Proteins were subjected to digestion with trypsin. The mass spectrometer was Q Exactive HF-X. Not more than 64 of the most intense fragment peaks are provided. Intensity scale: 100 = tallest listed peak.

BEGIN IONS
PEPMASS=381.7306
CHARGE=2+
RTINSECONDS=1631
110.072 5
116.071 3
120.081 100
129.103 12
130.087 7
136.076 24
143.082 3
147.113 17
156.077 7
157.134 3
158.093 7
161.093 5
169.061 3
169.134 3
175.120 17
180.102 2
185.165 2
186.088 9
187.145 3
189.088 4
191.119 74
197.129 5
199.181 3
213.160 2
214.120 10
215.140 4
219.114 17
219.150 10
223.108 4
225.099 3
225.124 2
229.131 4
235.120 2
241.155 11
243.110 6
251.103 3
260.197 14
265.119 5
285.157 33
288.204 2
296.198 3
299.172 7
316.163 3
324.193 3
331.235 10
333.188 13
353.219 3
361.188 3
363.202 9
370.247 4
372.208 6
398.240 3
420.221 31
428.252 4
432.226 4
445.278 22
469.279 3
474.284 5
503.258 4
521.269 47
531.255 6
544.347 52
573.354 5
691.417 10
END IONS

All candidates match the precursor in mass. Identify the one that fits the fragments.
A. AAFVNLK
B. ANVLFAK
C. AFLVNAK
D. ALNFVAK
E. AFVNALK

The answer is E.

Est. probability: 99%
Annotated peaks: 120.081 immonium F, 129.103 y1-H2O, 130.087 y1-NH3, 147.113 y1, 158.093 internal NA-CO, 186.088 internal NA, 191.119 a2, 214.120 internal VN, 219.114 b2, 260.197 y2, 285.157 internal VNA, 299.172 internal NAL, 331.235 y3, 361.188 internal FVN, 398.240 internal VNAL, 428.252 y4-NH3, 432.226 b4, 445.278 y4, 503.258 b5, 544.347 y5, 691.417 y6